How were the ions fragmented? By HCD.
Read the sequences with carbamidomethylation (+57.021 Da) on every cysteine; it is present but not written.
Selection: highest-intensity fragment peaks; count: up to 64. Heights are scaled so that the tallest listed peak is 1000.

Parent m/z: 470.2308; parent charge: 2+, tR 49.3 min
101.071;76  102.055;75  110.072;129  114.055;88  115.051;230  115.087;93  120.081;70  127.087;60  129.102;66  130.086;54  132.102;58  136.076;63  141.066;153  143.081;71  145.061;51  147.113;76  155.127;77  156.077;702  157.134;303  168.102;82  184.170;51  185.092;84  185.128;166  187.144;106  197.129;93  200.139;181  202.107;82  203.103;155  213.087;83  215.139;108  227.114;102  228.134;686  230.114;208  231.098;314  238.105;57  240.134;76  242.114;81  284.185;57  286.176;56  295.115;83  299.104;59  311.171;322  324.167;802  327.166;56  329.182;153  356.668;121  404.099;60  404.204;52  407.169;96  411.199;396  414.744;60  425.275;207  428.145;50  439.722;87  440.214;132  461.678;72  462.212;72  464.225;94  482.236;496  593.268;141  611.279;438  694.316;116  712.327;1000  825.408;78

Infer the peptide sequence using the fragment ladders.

The neutral mass calculated from the precursor m/z 470.2308 and charge 2+ is 938.447 Da.

y-ion ladder, read starting at the C-terminus, from H2O plus a proton (19.018):
y1 156.077: +137.059 = H
y2 227.114: +71.037 = A
y3 324.167: +97.053 = P
y4 411.199: +87.032 = S
y5 482.236: +71.037 = A
y6 611.279: +129.043 = E
y7 712.327: +101.048 = T
y8 825.408: +113.081 = L/I
Gap from the last y ion to MH+: 114.05 = a gap consistent with N, or G + G

b ladder, starting at 1.007 for a proton, read from the N-terminus:
b(n) 115.051: +114.044 = a gap consistent with N, or G + G
b(n) 228.134: +113.083 = L/I
b(n) 329.182: +101.048 = T

Reading, N- to C-terminus: (114.044 Da)LTEASPAH (unresolved stretches are given as masses). L is written for L/I.

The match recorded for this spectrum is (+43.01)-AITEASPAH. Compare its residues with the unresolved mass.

114.044 = (+43.01)-A (calculated 114.043)
The peptide's calculated mass is 938.446 Da.

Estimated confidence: confident
Fragment ions:
- y7, 712.33
- y3, 324.17
- y1, 156.08
- b2, 228.13
- y5, 482.24
- y6, 611.28
- y4, 411.20
- b3-H2O, 311.17
- int. TE, 231.10
- b1, 115.05
- a2, 200.14
- int. TE-CO, 203.10
- b3, 329.18
- y6-H2O, 593.27
- b4-H2O, 440.21
- Imm-H, 110.07
- y7^2+, 356.67
- y7-H2O, 694.32
- int. IT, 215.14
- int. IT-CO, 187.14
- y2, 227.11
- y5-H2O, 464.23
- int. IT-H2O, 197.13
- int. SP, 185.09
- int. TE-H2O, 213.09
- y8, 825.41
- Imm-E, 102.06
- int. ASPA, 327.17
- y8-H2O^2+, 404.20